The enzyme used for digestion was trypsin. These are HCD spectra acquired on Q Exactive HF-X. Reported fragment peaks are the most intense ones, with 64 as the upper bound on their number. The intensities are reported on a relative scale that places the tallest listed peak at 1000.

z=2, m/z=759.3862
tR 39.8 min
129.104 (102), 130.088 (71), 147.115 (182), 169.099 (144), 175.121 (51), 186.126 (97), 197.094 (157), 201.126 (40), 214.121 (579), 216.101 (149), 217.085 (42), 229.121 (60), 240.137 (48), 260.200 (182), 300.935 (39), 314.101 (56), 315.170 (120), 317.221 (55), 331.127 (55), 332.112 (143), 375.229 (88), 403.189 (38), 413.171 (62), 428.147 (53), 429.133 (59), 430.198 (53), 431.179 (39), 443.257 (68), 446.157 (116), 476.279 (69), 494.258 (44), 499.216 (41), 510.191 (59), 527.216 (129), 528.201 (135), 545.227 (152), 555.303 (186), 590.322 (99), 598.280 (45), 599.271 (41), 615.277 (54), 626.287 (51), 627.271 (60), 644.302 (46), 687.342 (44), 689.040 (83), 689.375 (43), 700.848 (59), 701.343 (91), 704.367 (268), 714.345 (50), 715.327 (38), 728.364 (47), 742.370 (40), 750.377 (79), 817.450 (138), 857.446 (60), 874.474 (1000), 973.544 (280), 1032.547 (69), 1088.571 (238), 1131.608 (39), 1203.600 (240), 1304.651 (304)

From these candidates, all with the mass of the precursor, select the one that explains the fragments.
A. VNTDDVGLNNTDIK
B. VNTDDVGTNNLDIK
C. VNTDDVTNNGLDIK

Answer: A, VNTDDVGLNNTDIK.

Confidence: 98%
Annotated peaks: 129.104 y1-H2O, 130.088 y1-NH3, 147.115 y1, 186.126 a2, 197.094 b2-NH3, 201.126 int DI-CO, 214.121 b2, 216.101 int NT, 217.085 int TD, 229.121 int DI, 260.200 y2, 314.101 int TDD-H2O, 315.170 b3, 331.127 int NTD, 332.112 int TDD, 375.229 y3, 413.171 b4-NH3, 430.198 b4, 446.157 int NTDD, 476.279 y4, 527.216 b5-H2O, 528.201 b5-NH3, 545.227 b5, 590.322 y5, 626.287 b6-H2O, 627.271 b6-NH3, 644.302 b6, 687.342 y6-NH3, 700.848 y13-H2O++, 701.343 y13-NH3++, 704.367 y6, 750.377 p-H2O++, 817.450 y7, 857.446 y8-NH3, 874.474 y8, 973.544 y9, 1088.571 y10, 1203.600 y11, 1304.651 y12